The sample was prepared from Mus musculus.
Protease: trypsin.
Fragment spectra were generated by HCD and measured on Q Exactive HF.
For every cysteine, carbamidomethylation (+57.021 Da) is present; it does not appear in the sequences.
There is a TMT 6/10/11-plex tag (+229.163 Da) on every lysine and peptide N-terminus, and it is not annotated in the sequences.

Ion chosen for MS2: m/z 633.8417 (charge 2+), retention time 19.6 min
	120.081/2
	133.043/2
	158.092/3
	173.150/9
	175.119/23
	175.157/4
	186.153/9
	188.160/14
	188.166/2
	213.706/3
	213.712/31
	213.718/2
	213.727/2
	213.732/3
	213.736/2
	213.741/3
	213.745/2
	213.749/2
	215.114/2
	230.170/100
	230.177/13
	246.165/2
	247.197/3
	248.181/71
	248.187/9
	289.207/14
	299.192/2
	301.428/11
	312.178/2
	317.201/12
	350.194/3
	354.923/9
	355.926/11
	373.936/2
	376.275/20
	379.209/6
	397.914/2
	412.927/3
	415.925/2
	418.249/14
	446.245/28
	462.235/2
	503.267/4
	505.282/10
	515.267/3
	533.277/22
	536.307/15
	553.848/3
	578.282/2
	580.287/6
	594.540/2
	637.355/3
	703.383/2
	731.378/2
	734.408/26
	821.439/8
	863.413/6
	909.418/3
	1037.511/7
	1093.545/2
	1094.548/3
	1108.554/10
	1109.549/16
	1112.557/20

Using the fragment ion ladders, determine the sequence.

The neutral mass of the precursor (m/z 633.8417, 2+) is 1265.669 Da.

y-ion series, C-terminus onward, starting at 19.018 (water plus a proton):
y1 376.275: +357.257 = K(+229.16)
y2 536.307: +160.032 = C(+57.02)
y3 637.355: +101.048 = T
y4 734.408: +97.053 = P
y5 821.439: +87.031 = S
Remainder from the last y ion to MH+: 445.24 = possibly D + T, or E + S, after taking off the terminal +229.16 (order not shown)

b-ion ladder, read starting at the N-terminus, from a single proton (1.007):
b1 317.201: +316.194 = S with the terminal +229.16
b2 446.245: +129.044 = E
b3 533.277: +87.032 = S
b5 731.378: +198.101 = possibly P + T (order not shown)
Interval from the last b ion to the full peptide (MH+ less H2O): 517.29 = possibly C(+57.02) + K(+229.16) (order not shown)

Answer: the peptide is SESPTCK, with calculated mass 1265.669 Da.

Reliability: 99%
What each peak is: 133.043 (imm. C(cam)), 230.170 (tag ion), 289.207 (a1), 317.201 (b1), 376.275 (y1), 418.249 (a2), 446.245 (b2), 505.282 (a3), 515.267 (b3-H2O), 533.277 (b3), 536.307 (y2), 637.355 (y3), 703.383 (a5), 731.378 (b5), 734.408 (y4), 821.439 (y5)